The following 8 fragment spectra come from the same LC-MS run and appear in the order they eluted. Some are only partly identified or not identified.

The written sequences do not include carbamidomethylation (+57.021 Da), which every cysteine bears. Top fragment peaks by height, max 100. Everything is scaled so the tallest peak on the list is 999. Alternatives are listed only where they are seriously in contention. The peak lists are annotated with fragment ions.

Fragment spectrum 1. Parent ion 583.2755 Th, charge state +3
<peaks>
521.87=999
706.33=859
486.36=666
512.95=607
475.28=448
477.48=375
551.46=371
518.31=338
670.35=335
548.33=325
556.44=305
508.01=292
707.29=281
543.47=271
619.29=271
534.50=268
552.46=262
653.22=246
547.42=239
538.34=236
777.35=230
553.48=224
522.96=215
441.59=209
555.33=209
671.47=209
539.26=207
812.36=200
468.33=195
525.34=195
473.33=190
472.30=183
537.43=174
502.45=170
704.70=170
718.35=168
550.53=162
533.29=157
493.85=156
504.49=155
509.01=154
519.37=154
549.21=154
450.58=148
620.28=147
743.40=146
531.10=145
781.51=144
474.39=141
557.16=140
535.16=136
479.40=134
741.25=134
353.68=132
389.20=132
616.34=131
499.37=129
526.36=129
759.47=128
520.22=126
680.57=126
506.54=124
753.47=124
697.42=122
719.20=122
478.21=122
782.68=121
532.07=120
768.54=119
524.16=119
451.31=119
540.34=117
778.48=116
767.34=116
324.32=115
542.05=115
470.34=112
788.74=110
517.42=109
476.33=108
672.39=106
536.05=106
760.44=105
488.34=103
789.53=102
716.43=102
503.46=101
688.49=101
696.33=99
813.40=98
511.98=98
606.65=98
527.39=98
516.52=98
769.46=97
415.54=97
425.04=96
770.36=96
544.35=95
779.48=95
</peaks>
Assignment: no reliable match
Observed mass: 1746.805 Da

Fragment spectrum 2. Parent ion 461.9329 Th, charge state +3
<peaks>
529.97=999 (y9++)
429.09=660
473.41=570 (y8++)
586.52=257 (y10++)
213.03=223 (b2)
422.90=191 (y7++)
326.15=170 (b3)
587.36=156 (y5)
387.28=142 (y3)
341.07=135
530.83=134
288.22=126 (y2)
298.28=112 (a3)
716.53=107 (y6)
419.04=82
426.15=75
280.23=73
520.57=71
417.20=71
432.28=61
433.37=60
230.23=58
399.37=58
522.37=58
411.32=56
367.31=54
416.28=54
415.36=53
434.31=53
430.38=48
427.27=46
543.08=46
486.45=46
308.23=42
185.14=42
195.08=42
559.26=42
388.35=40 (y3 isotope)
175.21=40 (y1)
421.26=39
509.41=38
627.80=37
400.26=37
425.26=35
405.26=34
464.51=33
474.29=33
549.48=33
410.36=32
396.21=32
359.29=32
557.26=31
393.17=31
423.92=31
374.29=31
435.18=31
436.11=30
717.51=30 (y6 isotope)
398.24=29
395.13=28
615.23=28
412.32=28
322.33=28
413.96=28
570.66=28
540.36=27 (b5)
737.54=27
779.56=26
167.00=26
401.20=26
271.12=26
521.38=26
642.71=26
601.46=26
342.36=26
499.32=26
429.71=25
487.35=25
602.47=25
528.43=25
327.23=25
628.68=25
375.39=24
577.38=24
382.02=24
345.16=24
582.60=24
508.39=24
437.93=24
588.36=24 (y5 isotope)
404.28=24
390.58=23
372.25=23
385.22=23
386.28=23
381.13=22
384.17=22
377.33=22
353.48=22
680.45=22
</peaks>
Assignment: (+26)-EGLITKEEAVLR
P(correct): 80%
Not ruled out: other (20%)
Observed mass: 1382.777 Da

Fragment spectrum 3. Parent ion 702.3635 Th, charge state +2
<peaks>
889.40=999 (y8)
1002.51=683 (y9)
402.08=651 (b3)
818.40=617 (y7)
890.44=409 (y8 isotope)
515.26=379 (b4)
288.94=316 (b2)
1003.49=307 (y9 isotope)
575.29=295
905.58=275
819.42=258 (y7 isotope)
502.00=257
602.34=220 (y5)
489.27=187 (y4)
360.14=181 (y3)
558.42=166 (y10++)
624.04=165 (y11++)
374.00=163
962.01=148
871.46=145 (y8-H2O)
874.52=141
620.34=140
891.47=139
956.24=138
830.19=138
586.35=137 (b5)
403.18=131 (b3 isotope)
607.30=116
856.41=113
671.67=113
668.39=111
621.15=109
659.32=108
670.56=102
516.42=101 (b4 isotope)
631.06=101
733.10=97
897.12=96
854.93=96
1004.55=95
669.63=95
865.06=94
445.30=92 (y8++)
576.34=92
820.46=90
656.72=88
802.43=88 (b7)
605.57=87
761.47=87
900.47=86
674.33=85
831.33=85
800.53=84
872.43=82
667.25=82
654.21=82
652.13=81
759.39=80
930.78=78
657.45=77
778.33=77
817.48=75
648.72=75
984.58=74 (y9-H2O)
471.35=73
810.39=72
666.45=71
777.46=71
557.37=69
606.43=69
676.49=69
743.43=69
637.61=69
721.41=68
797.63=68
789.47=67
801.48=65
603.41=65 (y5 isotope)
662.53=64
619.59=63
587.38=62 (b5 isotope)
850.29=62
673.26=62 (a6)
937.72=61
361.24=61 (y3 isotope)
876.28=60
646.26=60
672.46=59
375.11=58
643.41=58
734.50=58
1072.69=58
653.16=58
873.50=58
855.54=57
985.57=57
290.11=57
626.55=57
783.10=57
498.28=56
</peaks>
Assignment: (fo)-EMILADTLEGRK
P(correct): 90%
Not ruled out: none found
Mods: formylation on the N-terminus
Calculated mass: 1402.7126 Da
Protein match: pyruvate, phosphate dikinase (TCDM_00696, V5BBD4)
Observed mass: 1402.712 Da

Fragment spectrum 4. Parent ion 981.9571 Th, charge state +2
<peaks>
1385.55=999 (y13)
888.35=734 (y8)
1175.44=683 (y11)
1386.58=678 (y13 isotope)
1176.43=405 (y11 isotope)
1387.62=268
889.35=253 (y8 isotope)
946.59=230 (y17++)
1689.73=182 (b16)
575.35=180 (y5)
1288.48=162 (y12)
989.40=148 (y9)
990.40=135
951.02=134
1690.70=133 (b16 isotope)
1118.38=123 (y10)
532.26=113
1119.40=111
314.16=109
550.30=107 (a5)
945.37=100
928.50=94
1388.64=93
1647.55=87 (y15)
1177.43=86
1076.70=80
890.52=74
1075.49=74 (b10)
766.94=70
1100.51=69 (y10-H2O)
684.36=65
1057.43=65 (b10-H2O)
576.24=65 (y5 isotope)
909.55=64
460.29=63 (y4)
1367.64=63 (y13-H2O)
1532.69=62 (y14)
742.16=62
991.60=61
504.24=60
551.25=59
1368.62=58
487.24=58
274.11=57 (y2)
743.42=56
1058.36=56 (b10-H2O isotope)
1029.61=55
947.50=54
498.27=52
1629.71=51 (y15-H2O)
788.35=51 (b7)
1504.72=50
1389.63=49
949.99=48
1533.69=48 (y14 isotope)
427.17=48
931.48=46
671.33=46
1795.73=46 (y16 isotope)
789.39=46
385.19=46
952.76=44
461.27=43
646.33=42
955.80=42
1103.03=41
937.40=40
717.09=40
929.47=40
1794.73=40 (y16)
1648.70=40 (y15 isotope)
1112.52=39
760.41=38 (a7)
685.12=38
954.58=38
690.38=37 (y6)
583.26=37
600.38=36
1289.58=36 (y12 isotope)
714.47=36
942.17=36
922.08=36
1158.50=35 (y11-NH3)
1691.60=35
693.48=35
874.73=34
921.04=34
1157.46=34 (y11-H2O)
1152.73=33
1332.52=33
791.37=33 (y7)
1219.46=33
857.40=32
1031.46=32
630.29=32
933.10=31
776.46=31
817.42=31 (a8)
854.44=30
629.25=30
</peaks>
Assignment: APFS(fo)FPIGETPTDDADVR
P(correct): 85%
Not ruled out: other (15%)
Mods: formylation on S4
Calculated mass: 1961.9007 Da
Protein match: C2 domain-containing protein (TCDM_11424, V5B4V3)
Observed mass: 1961.900 Da

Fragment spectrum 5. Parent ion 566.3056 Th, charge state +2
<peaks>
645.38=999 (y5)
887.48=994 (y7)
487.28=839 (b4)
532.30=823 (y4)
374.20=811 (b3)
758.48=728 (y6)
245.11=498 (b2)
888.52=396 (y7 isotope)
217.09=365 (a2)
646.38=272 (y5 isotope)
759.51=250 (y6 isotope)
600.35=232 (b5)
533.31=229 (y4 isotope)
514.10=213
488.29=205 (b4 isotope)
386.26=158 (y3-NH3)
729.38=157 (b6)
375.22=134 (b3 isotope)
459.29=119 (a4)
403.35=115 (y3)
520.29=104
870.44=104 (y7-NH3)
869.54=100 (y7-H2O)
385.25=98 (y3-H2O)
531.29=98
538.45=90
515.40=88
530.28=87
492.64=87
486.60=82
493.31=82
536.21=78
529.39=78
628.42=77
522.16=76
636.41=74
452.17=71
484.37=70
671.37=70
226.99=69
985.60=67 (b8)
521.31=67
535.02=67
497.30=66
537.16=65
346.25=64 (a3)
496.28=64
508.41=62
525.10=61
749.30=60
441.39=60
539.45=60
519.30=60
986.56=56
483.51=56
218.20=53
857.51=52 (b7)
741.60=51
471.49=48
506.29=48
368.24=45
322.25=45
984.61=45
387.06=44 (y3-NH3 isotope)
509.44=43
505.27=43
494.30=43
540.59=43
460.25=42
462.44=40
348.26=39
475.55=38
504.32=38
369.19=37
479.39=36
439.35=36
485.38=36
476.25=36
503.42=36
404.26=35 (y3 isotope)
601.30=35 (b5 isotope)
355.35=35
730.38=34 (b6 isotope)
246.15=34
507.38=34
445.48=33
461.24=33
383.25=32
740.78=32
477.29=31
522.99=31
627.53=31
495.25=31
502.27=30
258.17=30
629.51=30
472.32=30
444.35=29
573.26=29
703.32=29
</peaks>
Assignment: (+26)-FAELLEQQK
P(correct): 85%
Not ruled out: other (15%)
Mods: an acetaldehyde adduct on the N-terminus
Calculated mass: 1130.5972 Da
Observed mass: 1130.597 Da

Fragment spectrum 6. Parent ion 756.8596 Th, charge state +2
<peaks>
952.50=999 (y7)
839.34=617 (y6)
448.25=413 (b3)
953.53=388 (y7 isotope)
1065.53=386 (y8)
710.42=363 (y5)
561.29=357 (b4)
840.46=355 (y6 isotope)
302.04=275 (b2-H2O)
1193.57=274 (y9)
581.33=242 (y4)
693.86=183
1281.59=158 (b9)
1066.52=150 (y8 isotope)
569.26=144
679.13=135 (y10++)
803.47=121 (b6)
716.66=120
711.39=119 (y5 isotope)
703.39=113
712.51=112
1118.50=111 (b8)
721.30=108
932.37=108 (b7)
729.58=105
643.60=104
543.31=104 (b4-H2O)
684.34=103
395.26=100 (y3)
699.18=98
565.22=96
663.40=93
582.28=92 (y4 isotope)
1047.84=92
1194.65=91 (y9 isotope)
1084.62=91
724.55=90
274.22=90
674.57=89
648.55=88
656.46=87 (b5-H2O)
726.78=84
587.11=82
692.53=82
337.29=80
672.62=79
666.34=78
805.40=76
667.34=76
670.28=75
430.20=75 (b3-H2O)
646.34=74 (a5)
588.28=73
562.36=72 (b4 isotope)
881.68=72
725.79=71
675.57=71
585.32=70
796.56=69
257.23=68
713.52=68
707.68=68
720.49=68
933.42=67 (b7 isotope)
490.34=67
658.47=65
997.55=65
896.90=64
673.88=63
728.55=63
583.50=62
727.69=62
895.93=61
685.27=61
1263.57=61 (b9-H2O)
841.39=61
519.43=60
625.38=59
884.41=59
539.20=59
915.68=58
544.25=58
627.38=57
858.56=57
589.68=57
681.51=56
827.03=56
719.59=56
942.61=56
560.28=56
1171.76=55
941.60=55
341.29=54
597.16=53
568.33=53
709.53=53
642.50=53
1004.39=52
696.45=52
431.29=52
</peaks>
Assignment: (ac)-NYQILEEWYGR
P(correct): 80%
Not ruled out: other (20%)
Observed mass: 1511.705 Da

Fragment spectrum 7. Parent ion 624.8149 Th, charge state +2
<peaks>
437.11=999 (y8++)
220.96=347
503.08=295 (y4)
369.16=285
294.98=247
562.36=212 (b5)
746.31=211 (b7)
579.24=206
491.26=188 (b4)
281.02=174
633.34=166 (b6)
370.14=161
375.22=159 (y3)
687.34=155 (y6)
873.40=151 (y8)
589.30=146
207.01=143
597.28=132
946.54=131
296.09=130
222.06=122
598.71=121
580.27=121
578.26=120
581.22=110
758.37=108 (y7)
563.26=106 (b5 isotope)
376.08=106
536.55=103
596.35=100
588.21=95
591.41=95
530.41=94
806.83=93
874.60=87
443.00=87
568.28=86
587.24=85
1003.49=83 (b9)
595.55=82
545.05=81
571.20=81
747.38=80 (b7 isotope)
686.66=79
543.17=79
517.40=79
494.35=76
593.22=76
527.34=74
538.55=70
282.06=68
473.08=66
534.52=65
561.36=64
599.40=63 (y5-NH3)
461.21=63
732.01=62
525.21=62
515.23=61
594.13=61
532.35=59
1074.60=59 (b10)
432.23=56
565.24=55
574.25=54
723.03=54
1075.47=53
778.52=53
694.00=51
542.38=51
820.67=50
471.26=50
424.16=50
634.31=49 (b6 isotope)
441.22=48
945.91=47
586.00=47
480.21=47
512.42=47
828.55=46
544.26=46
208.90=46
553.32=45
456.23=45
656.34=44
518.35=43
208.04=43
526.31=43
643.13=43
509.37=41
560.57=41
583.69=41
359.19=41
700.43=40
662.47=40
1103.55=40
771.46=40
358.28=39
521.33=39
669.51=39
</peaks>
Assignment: (fo)-SFLDAALQEAR
P(correct): 65%
Not ruled out: S(fo)FLDAALQEAR (15%); other (20%)
Too few site-determining ions to place the modification firmly.
Observed mass: 1247.615 Da

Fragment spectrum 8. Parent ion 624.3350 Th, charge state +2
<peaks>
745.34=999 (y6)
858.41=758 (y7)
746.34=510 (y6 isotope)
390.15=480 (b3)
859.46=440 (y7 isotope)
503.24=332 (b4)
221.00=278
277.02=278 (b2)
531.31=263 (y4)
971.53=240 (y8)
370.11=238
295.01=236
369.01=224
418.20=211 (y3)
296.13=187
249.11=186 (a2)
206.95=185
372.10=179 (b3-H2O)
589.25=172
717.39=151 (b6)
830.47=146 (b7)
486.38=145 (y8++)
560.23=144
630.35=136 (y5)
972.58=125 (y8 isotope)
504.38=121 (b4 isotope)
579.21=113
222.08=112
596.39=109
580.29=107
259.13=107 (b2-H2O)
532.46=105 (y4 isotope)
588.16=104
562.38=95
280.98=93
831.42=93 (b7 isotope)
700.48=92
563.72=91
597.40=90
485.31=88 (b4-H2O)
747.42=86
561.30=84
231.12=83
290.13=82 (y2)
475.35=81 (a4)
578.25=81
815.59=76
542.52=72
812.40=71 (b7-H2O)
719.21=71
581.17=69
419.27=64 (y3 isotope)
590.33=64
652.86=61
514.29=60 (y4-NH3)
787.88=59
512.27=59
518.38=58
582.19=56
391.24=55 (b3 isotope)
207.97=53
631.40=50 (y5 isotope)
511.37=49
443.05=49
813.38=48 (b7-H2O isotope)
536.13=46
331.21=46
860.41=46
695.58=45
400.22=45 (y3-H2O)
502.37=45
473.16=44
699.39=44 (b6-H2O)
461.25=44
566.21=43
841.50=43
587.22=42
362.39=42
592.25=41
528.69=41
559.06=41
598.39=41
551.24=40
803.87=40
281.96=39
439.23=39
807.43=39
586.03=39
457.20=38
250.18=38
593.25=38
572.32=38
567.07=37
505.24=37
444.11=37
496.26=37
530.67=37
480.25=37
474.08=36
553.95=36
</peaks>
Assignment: (ac)-SFLIDVLQDR
P(correct): 65%
Not ruled out: other (35%)
Observed mass: 1246.655 Da

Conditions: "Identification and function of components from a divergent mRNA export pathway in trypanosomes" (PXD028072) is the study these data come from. Sample: Trypanosoma cruzi Dm28c. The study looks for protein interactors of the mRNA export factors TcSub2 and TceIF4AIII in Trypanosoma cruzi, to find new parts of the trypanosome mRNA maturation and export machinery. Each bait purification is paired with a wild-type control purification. Conditions of this sample: strain: Dm28c; genotype: wild type. Digestion: trypsin. Recorded on LTQ Orbitrap XL ETD. MS2 resolution: low (0.5 m/z tolerance).